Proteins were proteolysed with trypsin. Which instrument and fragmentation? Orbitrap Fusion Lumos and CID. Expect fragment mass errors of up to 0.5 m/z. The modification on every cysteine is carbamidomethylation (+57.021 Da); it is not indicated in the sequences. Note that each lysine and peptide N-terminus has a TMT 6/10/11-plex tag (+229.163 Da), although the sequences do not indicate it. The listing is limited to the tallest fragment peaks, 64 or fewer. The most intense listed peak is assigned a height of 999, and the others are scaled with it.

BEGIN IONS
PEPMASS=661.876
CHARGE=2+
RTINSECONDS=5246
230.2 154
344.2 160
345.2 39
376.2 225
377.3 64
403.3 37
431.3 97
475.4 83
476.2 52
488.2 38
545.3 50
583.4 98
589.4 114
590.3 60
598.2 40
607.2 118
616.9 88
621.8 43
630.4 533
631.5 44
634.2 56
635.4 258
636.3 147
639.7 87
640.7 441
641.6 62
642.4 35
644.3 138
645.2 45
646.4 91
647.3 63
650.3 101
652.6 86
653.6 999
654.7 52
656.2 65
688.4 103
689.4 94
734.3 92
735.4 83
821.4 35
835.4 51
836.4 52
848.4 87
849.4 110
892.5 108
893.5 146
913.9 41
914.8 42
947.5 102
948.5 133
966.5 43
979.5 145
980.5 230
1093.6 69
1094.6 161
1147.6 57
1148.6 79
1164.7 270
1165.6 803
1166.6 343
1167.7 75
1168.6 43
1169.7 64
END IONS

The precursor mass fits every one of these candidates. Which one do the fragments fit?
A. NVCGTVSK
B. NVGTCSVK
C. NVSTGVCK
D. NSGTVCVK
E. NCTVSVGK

The answer is D.

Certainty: almost certain, 99%
Ions assigned:
376.2  y1
475.4  y2
635.4  y3
734.3  y4
835.4  y5
892.5  y6
979.5  y7
344.2  b1
431.3  b2
488.2  b3
589.4  b4
688.4  b5
848.4  b6
947.5  b7
403.3  a2
377.3  y1+i